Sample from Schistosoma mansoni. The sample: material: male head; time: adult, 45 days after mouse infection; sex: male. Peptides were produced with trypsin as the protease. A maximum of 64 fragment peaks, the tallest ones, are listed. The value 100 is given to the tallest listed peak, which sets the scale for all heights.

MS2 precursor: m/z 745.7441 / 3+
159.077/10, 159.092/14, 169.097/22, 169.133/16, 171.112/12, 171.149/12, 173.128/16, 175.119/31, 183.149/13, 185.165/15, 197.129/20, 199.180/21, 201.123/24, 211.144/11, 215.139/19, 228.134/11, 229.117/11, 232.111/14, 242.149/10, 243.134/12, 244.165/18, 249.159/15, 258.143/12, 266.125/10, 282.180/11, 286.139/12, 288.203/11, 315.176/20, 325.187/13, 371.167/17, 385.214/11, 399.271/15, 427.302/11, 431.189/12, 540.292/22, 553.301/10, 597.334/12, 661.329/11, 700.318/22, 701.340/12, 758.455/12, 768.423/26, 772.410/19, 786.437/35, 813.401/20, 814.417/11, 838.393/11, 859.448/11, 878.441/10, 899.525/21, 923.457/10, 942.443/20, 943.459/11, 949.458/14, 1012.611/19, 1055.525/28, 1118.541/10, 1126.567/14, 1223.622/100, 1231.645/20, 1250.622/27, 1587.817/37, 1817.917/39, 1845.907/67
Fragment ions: y2-NH3 at 258.143, internal LPA at 282.180, b7-NH3²⁺ at 385.214, y4 at 540.292, y5 at 700.318, b7-H2O at 768.423, b7 at 786.437, y6 at 813.401, b8 at 899.525, y7 at 942.443, b9 at 1012.611, y8 at 1055.525, y9 at 1126.567, y10 at 1223.622
Putative IDs:
1. KIN[+0.9840]SIQTLLPALELC[+57.0215]HQQK 70%
2. KINSIQ[+0.9840]TLLPALELC[+57.0215]HQQK 20%
The fragments leave the site open.